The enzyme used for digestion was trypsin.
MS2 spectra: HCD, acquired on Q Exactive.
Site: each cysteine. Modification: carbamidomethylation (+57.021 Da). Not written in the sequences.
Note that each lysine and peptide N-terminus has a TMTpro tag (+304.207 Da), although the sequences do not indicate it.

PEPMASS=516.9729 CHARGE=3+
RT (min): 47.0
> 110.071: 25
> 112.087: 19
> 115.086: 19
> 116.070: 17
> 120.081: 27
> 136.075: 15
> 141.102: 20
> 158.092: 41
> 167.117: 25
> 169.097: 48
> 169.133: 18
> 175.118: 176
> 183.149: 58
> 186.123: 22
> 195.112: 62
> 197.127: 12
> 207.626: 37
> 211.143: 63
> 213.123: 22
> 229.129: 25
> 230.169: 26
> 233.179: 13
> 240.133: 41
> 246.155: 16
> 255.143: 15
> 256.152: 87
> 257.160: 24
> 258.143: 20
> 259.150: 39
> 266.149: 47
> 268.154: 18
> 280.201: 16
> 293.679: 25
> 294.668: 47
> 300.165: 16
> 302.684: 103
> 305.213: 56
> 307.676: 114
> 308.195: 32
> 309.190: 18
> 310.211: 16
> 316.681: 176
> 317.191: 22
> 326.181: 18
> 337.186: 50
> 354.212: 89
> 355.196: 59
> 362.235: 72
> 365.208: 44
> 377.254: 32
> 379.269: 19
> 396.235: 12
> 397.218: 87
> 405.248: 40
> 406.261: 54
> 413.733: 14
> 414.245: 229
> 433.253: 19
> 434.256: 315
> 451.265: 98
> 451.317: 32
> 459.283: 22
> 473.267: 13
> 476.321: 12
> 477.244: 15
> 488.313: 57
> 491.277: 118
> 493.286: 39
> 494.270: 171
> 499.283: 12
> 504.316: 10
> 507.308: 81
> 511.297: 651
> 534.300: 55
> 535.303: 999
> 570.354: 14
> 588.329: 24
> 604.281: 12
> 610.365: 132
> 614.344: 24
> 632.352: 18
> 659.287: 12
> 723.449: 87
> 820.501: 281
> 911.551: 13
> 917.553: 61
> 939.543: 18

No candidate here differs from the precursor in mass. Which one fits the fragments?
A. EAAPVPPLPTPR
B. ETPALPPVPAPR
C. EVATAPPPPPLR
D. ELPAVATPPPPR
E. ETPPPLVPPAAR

Pick E, ETPPPLVPPAAR.

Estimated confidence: 0.99
Marked peaks: immonium R-17 112.087, int. PA-28 141.102, y1-17 158.092, int. PP-28 167.117, int. PA 169.097, int. VP-28 169.133, y1 175.118, int. PL-28 183.149, int. PP 195.112, int. VP 197.127, y4^2+ 207.626, int. PL 211.143, y2-17 229.129, int. PAA 240.133, y2 246.155, y5^2+ 256.152, int. PPA 266.149, y3-17 300.165, cleaved tag 305.213, int. PPL 308.195, int. PLV 310.211, y3 317.191, int. PPAA 337.186, y4-18 396.235, y4-17 397.218, int. PPPL 405.248, a1 406.261, y4 414.245, b1 434.256, y9^2+ 459.283, y5-17 494.270, int. PPPLV 504.316, a2 507.308, y5 511.297, b2 535.303, y6 610.365, b3-18 614.344, b3 632.352, y7 723.449, y8 820.501, a6 911.551, y9 917.553, b6 939.543